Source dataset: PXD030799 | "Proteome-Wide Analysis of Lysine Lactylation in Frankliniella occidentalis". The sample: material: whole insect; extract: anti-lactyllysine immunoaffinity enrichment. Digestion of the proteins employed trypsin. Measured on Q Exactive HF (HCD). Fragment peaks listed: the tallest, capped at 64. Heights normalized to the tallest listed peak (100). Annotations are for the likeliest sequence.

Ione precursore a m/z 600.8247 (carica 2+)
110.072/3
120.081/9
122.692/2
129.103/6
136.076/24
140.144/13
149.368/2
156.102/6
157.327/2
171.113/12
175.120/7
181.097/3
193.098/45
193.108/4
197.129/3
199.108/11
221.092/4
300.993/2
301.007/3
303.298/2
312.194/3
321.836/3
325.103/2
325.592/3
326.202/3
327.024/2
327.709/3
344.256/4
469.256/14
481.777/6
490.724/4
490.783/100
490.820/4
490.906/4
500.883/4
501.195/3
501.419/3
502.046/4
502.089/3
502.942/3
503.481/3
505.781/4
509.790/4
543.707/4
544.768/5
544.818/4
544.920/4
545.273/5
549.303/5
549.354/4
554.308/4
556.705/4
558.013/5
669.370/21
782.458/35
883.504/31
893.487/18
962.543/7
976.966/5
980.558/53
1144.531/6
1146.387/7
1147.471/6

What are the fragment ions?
{"y1 +R": 175.120, "y3 +FF": 469.256, "y4 +K(lac)": 669.370, "y5 +L": 782.458, "y6 +T": 883.504, "y7 +P": 980.558, "y7^2+": 490.783, "b2 +GY": 221.092, "y7-18": 962.543, "y7-18^2+": 481.777, "a2": 193.098, "internal-PT-28": 171.113, "internal-PT-18": 181.097, "internal-PT": 199.108, "internal-PTL": 312.194, "imm F": 120.081, "imm Y": 136.076}

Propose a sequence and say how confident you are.
1. GYPTLK(lac)FFR (good, 90%)

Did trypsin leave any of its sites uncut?
None were missed.